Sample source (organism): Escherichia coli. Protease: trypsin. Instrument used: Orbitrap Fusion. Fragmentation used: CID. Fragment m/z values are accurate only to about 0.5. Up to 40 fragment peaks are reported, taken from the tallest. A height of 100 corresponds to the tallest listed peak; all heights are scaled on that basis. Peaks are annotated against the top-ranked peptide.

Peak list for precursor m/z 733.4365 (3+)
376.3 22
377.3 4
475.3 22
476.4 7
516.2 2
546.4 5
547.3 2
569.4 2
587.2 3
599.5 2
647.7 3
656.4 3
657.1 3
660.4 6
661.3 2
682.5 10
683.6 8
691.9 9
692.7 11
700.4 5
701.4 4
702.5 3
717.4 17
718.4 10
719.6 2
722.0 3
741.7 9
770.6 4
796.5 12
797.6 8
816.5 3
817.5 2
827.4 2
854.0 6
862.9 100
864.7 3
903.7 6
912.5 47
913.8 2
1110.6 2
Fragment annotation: b(15)++ 862.9, b(16)++ 912.5, y(1) 376.3, y(2) 475.3, y(5) 717.4, b(5) 796.5, b(4) 682.5, y(5) isotope 718.4, b(11)++ 691.9, b(12)++ 741.7, y(2) isotope 476.4, y(4) 660.4, y(5)-NH3 700.4, y(3) 546.4, y(1) isotope 377.3, b(10)++ 656.4, y(6) 816.5, y(3) isotope 547.3, y(4) isotope 661.3, b(3) 569.4, y(6) isotope 817.5
Ranking: {"(+229.16)-ILLINPTDSDAVGNAVK(+229.16)": "99%"}
Modifications: a TMT 6/10/11-plex tag on the N-terminus and a TMT 6/10/11-plex tag on K17
Error: +7.0 ppm
Cleavages seen: 10 of 16
Taxon: Escherichia coli
Measured neutral mass: 2197.288 Da
Residues the ladder does not order: I1-L3, P6-D10